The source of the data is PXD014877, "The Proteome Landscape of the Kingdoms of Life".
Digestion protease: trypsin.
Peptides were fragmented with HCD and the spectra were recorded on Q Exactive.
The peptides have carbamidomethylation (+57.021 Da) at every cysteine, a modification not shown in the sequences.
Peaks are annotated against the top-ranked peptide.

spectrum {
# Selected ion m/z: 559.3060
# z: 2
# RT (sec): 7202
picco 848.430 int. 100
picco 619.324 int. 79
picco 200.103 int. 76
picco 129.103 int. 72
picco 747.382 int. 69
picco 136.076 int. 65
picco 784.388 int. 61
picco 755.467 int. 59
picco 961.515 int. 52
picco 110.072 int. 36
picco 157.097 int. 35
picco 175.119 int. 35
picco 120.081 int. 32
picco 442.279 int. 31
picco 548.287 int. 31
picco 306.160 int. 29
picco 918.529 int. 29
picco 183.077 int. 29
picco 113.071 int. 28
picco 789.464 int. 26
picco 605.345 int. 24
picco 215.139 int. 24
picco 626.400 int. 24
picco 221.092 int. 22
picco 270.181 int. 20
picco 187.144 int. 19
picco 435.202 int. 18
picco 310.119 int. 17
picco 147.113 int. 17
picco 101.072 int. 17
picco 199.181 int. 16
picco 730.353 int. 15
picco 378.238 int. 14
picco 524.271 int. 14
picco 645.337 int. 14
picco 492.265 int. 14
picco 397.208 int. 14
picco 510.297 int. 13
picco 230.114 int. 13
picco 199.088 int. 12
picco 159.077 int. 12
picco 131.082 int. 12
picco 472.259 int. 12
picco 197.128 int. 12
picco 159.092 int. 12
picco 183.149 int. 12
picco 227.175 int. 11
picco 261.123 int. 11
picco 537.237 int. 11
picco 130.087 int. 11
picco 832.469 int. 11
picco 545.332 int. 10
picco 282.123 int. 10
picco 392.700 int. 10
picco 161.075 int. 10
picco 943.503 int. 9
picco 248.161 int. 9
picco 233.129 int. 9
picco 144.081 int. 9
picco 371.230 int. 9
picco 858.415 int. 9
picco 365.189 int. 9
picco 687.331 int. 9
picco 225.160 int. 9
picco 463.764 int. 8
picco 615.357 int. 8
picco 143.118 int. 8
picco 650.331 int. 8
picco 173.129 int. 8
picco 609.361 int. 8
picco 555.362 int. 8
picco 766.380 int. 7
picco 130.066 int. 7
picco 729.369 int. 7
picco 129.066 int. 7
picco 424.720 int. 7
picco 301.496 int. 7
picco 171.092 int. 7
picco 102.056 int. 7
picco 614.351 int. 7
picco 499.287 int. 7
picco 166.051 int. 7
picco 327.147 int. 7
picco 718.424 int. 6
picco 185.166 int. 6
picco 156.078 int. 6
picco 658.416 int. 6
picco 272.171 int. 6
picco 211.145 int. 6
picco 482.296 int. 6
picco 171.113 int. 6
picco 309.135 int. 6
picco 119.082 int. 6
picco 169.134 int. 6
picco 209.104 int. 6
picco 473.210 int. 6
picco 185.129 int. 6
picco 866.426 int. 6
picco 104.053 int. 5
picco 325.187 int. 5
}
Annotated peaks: 101.072 (immonium Q); 102.056 (immonium E); 104.053 (immonium M); 129.103 (a_2); 157.097 (b_2); 175.119 (y_1); 270.181 (b_3); 306.160 (y_2); 365.189 (y_6-H2O^2+); 371.230 (b_4); 424.720 (y_7^2+); 435.202 (y_3); 472.259 (y_8-H2O^2+); 499.287 (b_5); 548.287 (y_4); 619.324 (y_5); 729.369 (y_6-H2O); 730.353 (y_6-NH3); 747.382 (y_6); 848.430 (y_7); 961.515 (y_8)
Best hit: GVLTQALEMR (0.99)
Calculated monoisotopic mass: 1116.5961 Da | Error: +1.2 ppm | Matched intensity: 35% | Protein: DNA topoisomerase II binding protein 1 (TOPBP1, A0A1D5P3M9) | Protein's organism: Gallus gallus
Likely interfering peptide: AQYPIADLVK, charge 2, m/z 559.32; its peaks: 147.113 (y_1); 200.103 (b_2); 545.332 (y_5); 658.416 (y_6); 755.467 (y_7); 918.529 (y_8)